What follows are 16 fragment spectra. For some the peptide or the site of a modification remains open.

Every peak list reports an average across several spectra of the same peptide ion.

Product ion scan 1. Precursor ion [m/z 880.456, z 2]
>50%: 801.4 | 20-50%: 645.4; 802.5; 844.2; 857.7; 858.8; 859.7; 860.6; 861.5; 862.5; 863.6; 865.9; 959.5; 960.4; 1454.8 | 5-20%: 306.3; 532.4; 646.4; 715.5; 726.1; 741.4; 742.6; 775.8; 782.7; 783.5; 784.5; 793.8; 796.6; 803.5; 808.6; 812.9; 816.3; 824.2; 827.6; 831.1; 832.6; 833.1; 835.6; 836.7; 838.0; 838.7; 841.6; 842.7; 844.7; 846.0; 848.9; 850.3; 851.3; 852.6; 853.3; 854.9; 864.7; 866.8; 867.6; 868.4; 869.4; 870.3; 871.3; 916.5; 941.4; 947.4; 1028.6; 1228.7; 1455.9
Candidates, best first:
1) VPLYLEEDIRPEMR: very high
Theoretical neutral mass: 1758.8975 Da; Share of listed intensity explained: 41%
Marked peaks: 306.3 -> y2; 532.4 -> y4; 715.5 -> b6; 726.1 -> y11++; 782.7 -> y12++; 783.5 -> y6-H2O; 801.4 -> y6; 802.5 -> y6 M+1; 831.1 -> y13++; 844.7 -> b7; 871.3 -> prec-H2O++; 916.5 -> y7; 941.4 -> b8-H2O; 959.5 -> b8; 960.4 -> b8 M+1; 1028.6 -> y8-NH3; 1228.7 -> b10; 1454.8 -> b12; 1455.9 -> b12 M+1

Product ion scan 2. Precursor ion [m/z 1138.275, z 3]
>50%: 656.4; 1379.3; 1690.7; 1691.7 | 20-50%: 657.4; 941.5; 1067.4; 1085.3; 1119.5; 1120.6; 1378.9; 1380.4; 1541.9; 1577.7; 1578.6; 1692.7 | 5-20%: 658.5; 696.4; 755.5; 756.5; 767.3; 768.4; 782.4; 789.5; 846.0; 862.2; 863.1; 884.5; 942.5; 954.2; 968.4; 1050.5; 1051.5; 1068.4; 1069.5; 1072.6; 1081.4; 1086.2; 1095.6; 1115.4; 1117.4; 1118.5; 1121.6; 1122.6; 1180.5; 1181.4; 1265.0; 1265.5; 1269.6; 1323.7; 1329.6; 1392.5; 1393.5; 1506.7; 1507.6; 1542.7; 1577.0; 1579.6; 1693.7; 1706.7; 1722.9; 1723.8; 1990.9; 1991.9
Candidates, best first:
1) VPTLDVAAPSVEVDLALPGAEVEAQGEVPEVALK: high
Theoretical neutral mass: 3411.8025 Da; Share of listed intensity explained: 57%
Marked peaks: 656.4 -> y6; 657.4 -> y6 M+1; 696.4 -> b7; 755.5 -> y7; 756.5 -> y7 M+1; 767.3 -> b8; 768.4 -> b8 M+1; 789.5 -> b16++; 846.0 -> b17++; 862.2 -> y17++; 884.5 -> y8; 941.5 -> y9; 942.5 -> y9 M+1; 954.2 -> y19++; 1050.5 -> b11; 1072.6 -> b22++; 1117.4 -> y22++; 1265.5 -> b26++; 1269.6 -> y12; 1323.7 -> y26++; 1329.6 -> b27++; 1379.3 -> b28++; 1506.7 -> b15; 1507.6 -> b15 M+1; 1541.9 -> b31++; 1577.7 -> b16 or b32++; 1690.7 -> b17; 1691.7 -> b17 M+1; 1722.9 -> y17; 1723.8 -> y17 M+1

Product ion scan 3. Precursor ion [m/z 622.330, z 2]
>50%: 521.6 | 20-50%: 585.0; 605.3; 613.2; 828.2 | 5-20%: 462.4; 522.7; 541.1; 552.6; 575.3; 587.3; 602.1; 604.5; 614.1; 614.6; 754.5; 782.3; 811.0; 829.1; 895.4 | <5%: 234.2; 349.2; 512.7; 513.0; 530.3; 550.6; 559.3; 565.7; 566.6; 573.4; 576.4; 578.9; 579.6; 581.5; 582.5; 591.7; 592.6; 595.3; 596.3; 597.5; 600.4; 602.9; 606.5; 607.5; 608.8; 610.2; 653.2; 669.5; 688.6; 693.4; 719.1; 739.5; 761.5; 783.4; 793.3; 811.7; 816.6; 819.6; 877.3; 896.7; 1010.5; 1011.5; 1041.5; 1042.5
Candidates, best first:
1) SDPQQLLLDSK: very high
Theoretical neutral mass: 1242.6456 Da; Share of listed intensity explained: 35%
Marked peaks: 234.2 -> y2; 349.2 -> y3; 462.4 -> y4; 521.6 -> y9++; 575.3 -> y5; 576.4 -> y5 M+1; 613.2 -> prec-H2O++; 782.3 -> b7; 783.4 -> b7 M+1; 895.4 -> b8; 1010.5 -> b9; 1041.5 -> y9

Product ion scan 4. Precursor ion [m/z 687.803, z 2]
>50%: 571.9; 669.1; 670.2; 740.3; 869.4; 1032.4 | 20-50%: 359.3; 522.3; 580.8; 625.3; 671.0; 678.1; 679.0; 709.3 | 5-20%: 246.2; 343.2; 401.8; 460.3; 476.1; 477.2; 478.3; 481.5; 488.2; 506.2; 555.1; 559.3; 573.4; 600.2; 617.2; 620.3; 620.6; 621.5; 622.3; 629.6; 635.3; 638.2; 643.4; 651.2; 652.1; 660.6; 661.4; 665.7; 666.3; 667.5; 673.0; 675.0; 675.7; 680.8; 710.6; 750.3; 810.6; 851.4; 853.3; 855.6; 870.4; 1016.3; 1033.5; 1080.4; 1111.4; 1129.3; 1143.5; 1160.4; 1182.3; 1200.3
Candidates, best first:
1) VDQYEDCYLAR: very high
Theoretical neutral mass: 1373.5922 Da; Share of listed intensity explained: 60%
Marked peaks: 246.2 -> y2; 343.2 -> b3; 359.3 -> y3; 478.3 -> a4; 488.2 -> b4-H2O; 506.2 -> b4; 522.3 -> y4; 571.9 -> y9-H2O++; 580.8 -> y9++; 617.2 -> b5-H2O; 625.3 -> y5; 635.3 -> b5; 638.2 -> y10++; 679.0 -> prec-H2O++; 740.3 -> y6; 750.3 -> b6; 851.4 -> y7-H2O; 853.3 -> b7; 869.4 -> y7; 870.4 -> y7 M+1; 1016.3 -> b8; 1032.4 -> y8; 1033.5 -> y8 M+1; 1111.4 -> b9-H2O; 1129.3 -> b9; 1143.5 -> y9-NH3; 1160.4 -> y9

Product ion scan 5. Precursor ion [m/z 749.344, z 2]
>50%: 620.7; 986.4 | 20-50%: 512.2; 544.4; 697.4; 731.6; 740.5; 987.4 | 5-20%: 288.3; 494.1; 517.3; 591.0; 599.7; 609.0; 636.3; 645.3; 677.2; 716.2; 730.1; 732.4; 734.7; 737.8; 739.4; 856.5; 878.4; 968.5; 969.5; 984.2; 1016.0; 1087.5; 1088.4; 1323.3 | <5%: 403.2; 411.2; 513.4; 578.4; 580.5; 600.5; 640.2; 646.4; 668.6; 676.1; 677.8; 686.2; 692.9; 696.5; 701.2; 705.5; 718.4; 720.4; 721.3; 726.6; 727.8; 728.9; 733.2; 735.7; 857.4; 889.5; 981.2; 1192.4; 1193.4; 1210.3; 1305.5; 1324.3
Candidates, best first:
1) Q[Gln->pyro-Glu]GIETPEDQNDLR: very high
Theoretical neutral mass: 1496.6743 Da; Share of listed intensity explained: 49%
Marked peaks: 288.3 -> y2; 403.2 -> y3; 411.2 -> b4; 494.1 -> b5-H2O or y8++; 512.2 -> b5; 517.3 -> y4; 544.4 -> y9++; 645.3 -> y5; 646.4 -> y5 M+1; 720.4 -> b7-H2O; 740.5 -> prec-H2O++; 889.5 -> y7; 968.5 -> y8-H2O; 986.4 -> y8; 987.4 -> y8 M+1; 1087.5 -> y9; 1088.4 -> y9 M+1; 1192.4 -> b11-H2O; 1193.4 -> b11-NH3; 1305.5 -> b12-H2O

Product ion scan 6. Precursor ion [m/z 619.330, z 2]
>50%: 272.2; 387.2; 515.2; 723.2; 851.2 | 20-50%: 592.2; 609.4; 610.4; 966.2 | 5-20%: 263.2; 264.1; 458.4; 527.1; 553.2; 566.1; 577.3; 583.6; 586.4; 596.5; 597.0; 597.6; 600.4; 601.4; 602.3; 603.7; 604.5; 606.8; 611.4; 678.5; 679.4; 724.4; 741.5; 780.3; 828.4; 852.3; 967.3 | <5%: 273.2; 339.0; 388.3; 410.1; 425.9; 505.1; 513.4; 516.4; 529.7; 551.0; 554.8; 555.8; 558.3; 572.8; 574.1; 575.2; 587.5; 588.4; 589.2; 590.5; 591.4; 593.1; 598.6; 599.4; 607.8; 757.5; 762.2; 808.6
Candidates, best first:
1) Q[Gln->pyro-Glu]QVASLIGADPR: very high
Theoretical neutral mass: 1236.6463 Da; Share of listed intensity explained: 57%
Marked peaks: 272.2 -> y2; 339.0 -> b3; 387.2 -> y3; 388.3 -> y3 M+1; 410.1 -> b4; 515.2 -> y5; 592.2 -> b6-H2O; 723.2 -> b7; 780.3 -> b8; 828.4 -> y8; 851.2 -> b9; 852.3 -> b9 M+1; 966.2 -> b10; 967.3 -> b10 M+1

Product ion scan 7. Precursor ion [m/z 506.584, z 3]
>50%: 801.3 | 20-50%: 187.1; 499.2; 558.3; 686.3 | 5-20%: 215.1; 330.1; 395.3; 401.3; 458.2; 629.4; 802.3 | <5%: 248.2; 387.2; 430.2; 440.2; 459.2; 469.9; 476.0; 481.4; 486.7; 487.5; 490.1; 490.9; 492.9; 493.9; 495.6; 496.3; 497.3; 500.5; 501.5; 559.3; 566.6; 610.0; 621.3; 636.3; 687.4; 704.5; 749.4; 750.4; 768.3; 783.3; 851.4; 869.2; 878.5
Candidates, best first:
1) QENGERSGGVPLM[Oxidation]K: low
Marked peaks: 215.1 -> b4++; 458.2 -> b9++; 499.2 -> b10-H2O++ or b10-NH3++; 558.3 -> b5; 559.3 -> b5 M+1; 783.3 -> b7-H2O; 801.3 -> b7; 802.3 -> b7 M+1

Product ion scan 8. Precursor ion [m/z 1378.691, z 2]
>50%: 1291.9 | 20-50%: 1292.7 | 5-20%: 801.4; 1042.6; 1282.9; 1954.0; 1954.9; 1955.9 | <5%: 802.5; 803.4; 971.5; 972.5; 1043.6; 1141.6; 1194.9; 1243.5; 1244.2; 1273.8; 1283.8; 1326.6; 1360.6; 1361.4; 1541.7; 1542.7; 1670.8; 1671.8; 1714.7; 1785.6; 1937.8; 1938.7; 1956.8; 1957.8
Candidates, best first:
1) SSPPPSSYPSVENTGGAVAGLPLTDLSR: high
Theoretical neutral mass: 2755.3665 Da; Share of listed intensity explained: 73%
Marked peaks: 801.4 -> y7; 802.5 -> y7 M+1; 971.5 -> y9; 972.5 -> y9 M+1; 1042.6 -> y10; 1043.6 -> y10 M+1; 1141.6 -> y11; 1243.5 -> y25++; 1291.9 -> y26++; 1670.8 -> y17; 1671.8 -> y17 M+1; 1714.7 -> b18; 1954.0 -> y20; 1954.9 -> y20 M+1; 1955.9 -> b21; 1956.8 -> b21 M+1

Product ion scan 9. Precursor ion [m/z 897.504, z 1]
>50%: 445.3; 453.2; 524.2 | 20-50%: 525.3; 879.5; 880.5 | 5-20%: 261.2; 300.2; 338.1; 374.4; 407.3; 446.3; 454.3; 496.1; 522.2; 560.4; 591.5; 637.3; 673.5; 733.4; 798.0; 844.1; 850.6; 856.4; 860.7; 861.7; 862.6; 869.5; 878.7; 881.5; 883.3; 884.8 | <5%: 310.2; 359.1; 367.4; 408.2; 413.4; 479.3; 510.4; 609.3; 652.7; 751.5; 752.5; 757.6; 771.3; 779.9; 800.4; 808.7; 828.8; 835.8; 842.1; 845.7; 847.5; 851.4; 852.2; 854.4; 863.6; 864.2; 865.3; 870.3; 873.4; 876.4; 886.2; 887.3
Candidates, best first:
1) Q[Gln->pyro-Glu]IIDAINK: very high
Theoretical neutral mass: 896.4967 Da; Share of listed intensity explained: 60%
Marked peaks: 261.2 -> y2; 374.4 -> y3; 445.3 -> y4; 446.3 -> y4 M+1; 453.2 -> b4; 454.3 -> b4 M+1; 524.2 -> b5; 525.3 -> b5 M+1; 560.4 -> y5; 637.3 -> b6; 673.5 -> y6; 879.5 -> prec-H2O; 880.5 -> prec-NH3

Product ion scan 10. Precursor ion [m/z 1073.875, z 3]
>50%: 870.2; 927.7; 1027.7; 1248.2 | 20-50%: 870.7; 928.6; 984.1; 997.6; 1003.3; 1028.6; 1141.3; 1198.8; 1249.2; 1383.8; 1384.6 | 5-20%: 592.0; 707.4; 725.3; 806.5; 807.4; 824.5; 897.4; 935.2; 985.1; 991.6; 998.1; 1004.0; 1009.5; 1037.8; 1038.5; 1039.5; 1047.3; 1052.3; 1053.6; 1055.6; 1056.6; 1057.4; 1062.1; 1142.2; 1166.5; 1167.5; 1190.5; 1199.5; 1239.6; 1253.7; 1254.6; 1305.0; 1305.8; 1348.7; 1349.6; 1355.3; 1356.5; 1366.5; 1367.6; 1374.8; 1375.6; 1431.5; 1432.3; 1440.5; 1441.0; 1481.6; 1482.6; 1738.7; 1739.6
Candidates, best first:
1) VLQLGTLVDNLSIDPSSGDIWVGC[Carbamidomethyl]HPNGQK: high
Theoretical neutral mass: 3218.6030 Da; Share of listed intensity explained: 56%
Marked peaks: 592.0 -> y10++; 707.4 -> b7-H2O; 806.5 -> b8-H2O; 824.5 -> b8; 870.2 -> y16++ or y24+++; 897.4 -> y8; 927.7 -> y17++; 984.1 -> y18++; 1003.3 -> y28+++; 1027.7 -> y19++; 1053.6 -> b10; 1141.3 -> y21++; 1166.5 -> b11; 1167.5 -> b11 M+1; 1198.8 -> y22++; 1248.2 -> y23++; 1253.7 -> b12; 1305.0 -> y24++; 1348.7 -> b13-H2O; 1349.6 -> b13-H2O M+1; 1355.3 -> y25++; 1374.8 -> y26-H2O++; 1383.8 -> y26++; 1440.5 -> y27++; 1738.7 -> y16; 1739.6 -> y16 M+1

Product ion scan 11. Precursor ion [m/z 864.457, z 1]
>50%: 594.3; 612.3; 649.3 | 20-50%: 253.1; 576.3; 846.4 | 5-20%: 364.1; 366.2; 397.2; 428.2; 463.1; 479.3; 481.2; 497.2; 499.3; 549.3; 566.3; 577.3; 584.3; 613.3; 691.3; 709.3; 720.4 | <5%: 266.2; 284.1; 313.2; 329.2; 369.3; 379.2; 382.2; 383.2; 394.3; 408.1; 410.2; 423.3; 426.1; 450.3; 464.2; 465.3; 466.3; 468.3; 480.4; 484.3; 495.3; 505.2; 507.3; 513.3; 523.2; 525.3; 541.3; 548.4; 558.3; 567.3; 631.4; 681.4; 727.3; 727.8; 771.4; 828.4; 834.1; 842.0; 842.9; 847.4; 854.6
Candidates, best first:
1) SGAPSVLPH: very high
Theoretical neutral mass: 863.4501 Da; Share of listed intensity explained: 62%
Marked peaks: 253.1 -> y2; 366.2 -> y3; 481.2 -> b6-H2O; 499.3 -> b6; 584.3 -> a7; 594.3 -> b7-H2O; 612.3 -> b7; 613.3 -> b7 M+1; 649.3 -> y6; 709.3 -> b8; 720.4 -> y7; 846.4 -> prec-H2O

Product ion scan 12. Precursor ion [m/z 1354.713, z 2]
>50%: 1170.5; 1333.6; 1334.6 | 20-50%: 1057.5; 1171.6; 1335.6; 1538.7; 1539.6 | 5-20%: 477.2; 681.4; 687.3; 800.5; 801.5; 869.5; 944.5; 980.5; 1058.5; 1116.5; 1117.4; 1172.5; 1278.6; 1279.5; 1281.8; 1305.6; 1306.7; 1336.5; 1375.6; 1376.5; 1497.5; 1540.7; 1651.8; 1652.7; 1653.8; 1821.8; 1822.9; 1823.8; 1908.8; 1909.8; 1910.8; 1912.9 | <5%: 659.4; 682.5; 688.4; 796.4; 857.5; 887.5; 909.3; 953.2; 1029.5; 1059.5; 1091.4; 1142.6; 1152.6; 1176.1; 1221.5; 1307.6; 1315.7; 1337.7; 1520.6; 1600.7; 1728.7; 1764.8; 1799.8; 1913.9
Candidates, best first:
1) Q[Gln->pyro-Glu]VEHPLLSGLLYPGLQALDEEYLK: very high
Theoretical neutral mass: 2707.4109 Da; Share of listed intensity explained: 83%
Marked peaks: 477.2 -> b4; 659.4 -> a6; 681.4 -> y5; 682.5 -> y5 M+1; 687.3 -> b6; 796.4 -> y6; 800.5 -> b7; 801.5 -> b7 M+1; 869.5 -> b8-H2O; 887.5 -> b8; 909.3 -> y7; 944.5 -> b9; 980.5 -> y8; 1029.5 -> a10; 1057.5 -> b10; 1058.5 -> b10 M+1; 1091.4 -> y9-NH3; 1116.5 -> y20++; 1142.6 -> a11; 1152.6 -> b11-H2O; 1170.5 -> b11; 1171.6 -> b11 M+1; 1176.1 -> y21-H2O++; 1221.5 -> y10; 1278.6 -> y11; 1279.5 -> y11 M+1; 1305.6 -> a12; 1315.7 -> b12-H2O; 1333.6 -> b12; 1334.6 -> b12 M+1; 1375.6 -> y12; 1376.5 -> y12 M+1; 1520.6 -> y13-H2O; 1538.7 -> y13; 1539.6 -> y13 M+1; 1600.7 -> b15; 1651.8 -> y14; 1652.7 -> y14 M+1; 1764.8 -> y15; 1799.8 -> b17; 1821.8 -> y16; 1822.9 -> y16 M+1; 1908.8 -> y17; 1909.8 -> y17 M+1; 1912.9 -> b18; 1913.9 -> b18 M+1

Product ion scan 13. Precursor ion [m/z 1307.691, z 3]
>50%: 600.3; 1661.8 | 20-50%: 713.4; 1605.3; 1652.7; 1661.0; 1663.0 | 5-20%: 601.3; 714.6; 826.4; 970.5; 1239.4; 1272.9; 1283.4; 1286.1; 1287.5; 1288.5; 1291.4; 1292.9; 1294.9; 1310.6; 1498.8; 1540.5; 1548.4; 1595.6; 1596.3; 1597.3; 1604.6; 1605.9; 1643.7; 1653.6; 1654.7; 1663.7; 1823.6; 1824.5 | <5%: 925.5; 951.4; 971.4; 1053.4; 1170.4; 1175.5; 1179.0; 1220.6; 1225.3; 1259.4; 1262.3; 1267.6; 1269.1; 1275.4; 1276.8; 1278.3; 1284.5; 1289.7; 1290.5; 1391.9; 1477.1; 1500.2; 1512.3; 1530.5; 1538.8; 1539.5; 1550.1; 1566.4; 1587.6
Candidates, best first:
1) VTVEPQASGTPSFPLVSLFFYVVTDGQEVLLPEVGAK: high
Theoretical neutral mass: 3920.0499 Da; Share of listed intensity explained: 49%
Marked peaks: 600.3 -> y6; 601.3 -> y6 M+1; 713.4 -> y7; 714.6 -> y7 M+1; 826.4 -> y8; 925.5 -> y9; 970.5 -> b10; 971.4 -> b10 M+1; 1262.3 -> y23++; 1310.6 -> y24++; 1498.8 -> b28++; 1548.4 -> b29++; 1595.6 -> b30-H2O++; 1605.3 -> b30++; 1652.7 -> b31-H2O++; 1661.8 -> b31++

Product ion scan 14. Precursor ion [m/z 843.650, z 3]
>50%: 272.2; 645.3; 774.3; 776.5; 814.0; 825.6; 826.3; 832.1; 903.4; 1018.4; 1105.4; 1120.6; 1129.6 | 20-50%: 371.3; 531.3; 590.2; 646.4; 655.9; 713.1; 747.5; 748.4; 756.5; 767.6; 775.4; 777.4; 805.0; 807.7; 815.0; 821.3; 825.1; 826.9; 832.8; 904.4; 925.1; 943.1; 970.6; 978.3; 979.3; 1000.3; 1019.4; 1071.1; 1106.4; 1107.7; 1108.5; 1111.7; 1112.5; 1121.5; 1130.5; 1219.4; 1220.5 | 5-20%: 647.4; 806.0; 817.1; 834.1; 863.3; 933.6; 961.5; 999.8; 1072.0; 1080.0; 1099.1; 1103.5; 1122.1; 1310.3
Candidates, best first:
1) WKC[Carbamidomethyl]DGTDDC[Carbamidomethyl]GDNSDEENC[Carbamidomethyl]VPR: very high
Theoretical neutral mass: 2527.9275 Da; Share of listed intensity explained: 58%
Marked peaks: 272.2 -> y2; 371.3 -> y3; 531.3 -> y4; 590.2 -> b4; 645.3 -> y5; 646.4 -> y5 M+1; 655.9 -> b11++; 713.1 -> b12++; 756.5 -> b13++; 774.3 -> y6; 775.4 -> y6 M+1; 776.5 -> y13++; 805.0 -> b14-H2O++; 814.0 -> b14++; 834.1 -> y14++; 863.3 -> b7; 903.4 -> y7; 904.4 -> y7 M+1; 943.1 -> b16++; 961.5 -> y17-H2O++; 970.6 -> y17++; 978.3 -> b8; 979.3 -> b8 M+1; 999.8 -> b17++; 1018.4 -> y8; 1019.4 -> y8 M+1; 1080.0 -> b18++; 1099.1 -> y19-H2O++; 1105.4 -> y9; 1106.4 -> y9 M+1; 1107.7 -> y19++; 1129.6 -> b19++; 1219.4 -> y10; 1220.5 -> y10 M+1; 1310.3 -> b11

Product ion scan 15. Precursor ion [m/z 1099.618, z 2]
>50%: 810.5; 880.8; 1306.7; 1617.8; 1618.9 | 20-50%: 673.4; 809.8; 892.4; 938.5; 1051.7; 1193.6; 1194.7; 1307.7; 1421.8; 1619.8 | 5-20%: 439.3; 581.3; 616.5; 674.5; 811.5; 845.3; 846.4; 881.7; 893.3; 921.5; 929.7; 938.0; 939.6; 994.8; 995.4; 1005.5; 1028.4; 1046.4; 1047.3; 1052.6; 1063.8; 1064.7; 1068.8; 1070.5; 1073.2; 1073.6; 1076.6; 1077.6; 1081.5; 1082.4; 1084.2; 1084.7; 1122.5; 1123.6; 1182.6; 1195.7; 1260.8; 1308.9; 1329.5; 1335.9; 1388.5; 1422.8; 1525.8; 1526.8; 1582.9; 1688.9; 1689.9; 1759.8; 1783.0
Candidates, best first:
1) PLLDAAPVDIAALQHGSLLQR: very high
Theoretical neutral mass: 2197.2219 Da; Share of listed intensity explained: 78%
Marked peaks: 439.3 -> b4; 581.3 -> b6; 616.5 -> y5; 673.4 -> y6; 674.5 -> y6 M+1; 809.8 -> y15++; 810.5 -> y7; 811.5 -> y7 M+1; 880.8 -> y17++; 892.4 -> b9; 893.3 -> b9 M+1; 921.5 -> y8-NH3; 938.0 -> y18++; 938.5 -> y8; 939.6 -> y8 M+1; 994.8 -> y19++; 1005.5 -> b10; 1051.7 -> y9; 1052.6 -> y9 M+1; 1076.6 -> b11; 1122.5 -> y10; 1123.6 -> y10 M+1; 1193.6 -> y11; 1194.7 -> y11 M+1; 1260.8 -> b13; 1306.7 -> y12; 1307.7 -> y12 M+1; 1421.8 -> y13; 1422.8 -> y13 M+1; 1525.8 -> b15; 1526.8 -> b15 M+1; 1582.9 -> b16; 1617.8 -> y15; 1618.9 -> y15 M+1; 1688.9 -> y16; 1689.9 -> y16 M+1; 1783.0 -> b18

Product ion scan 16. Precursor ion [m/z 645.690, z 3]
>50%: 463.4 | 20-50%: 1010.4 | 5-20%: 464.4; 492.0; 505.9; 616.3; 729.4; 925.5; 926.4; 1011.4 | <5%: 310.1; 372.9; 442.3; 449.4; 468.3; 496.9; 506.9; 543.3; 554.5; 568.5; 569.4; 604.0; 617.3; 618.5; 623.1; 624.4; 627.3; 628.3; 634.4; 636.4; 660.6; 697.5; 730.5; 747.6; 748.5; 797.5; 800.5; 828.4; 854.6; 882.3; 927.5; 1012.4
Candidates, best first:
1) Q[Gln->pyro-Glu]PLFSPGSRGPVLTPSRR: high
Theoretical neutral mass: 1934.0486 Da; Share of listed intensity explained: 81%
Marked peaks: 463.4 -> y8++; 492.0 -> y9++; 505.9 -> b10++; 604.0 -> b12++; 616.3 -> y5; 617.3 -> y5 M+1; 636.4 -> b6-NH3; 729.4 -> y6; 730.5 -> y6 M+1; 925.5 -> y8; 926.4 -> y8 M+1; 1010.4 -> b10; 1011.4 -> b10 M+1

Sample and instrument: The sample under study is from Rattus norvegicus. Ions fragmented via CID. Expect fragment mass errors of up to 0.5 m/z.